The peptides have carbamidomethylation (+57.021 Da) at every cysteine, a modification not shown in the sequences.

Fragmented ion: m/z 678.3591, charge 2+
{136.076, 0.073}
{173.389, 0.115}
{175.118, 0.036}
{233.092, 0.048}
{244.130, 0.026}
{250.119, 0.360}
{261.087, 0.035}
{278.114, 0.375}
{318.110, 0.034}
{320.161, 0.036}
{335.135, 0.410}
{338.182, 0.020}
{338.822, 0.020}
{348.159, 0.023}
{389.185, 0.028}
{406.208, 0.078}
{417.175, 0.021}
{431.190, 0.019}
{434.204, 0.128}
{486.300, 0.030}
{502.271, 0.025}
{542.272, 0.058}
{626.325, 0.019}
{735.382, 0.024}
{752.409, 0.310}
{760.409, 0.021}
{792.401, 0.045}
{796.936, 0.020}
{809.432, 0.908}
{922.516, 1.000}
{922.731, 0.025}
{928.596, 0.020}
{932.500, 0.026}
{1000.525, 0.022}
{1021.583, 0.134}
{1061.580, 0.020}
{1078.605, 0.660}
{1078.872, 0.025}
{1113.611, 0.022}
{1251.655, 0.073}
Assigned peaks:
y(1) +R	175.118
y(2) +Y	338.182
y(4) +GF	542.272
y(6) +PL	752.409
y(7) +G	809.432
y(8) +L	922.516
y(9) +V	1021.583
y(10) +G	1078.605
b(2) +NY	278.114
b(3) +G	335.135
b(4) +V	434.204
y(6)-17	735.382
y(7)-17	792.401
y(10)-17	1061.580
b(2)-17	261.087
b(3)-17	318.110
b(4)-17	417.175
b(10)-18	1000.525
a(2)	250.119
a(4)	406.208
internal-YGV	320.161
immonium Y	136.076
Best match: NYGVLGPLGFYR
ID confidence: 0.99
Calculated mass: 1354.7034 Da
Explained intensity: 89%
Backbone bonds with an ion: 8 of 11
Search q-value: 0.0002
Protein: thioredoxin-dependent peroxiredoxin (bcp1, A0A0D8FXG0)
Species: Ferrimicrobium acidiphilum
Stretches of unproven order: N1-Y2, P7-L8, G9-F10

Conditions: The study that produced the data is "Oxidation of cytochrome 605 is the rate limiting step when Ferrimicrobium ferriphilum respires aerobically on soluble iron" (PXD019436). Material from Ferrimicrobium acidiphilum DSM 19497 was analysed. Sample details: run type: fraction series; strain: DSM 19497; material: cells; fraction: basic reverse phase fraction 03. The proteins were cleaved with trypsin. Note that the data were acquired on Orbitrap Fusion with HCD fragmentation.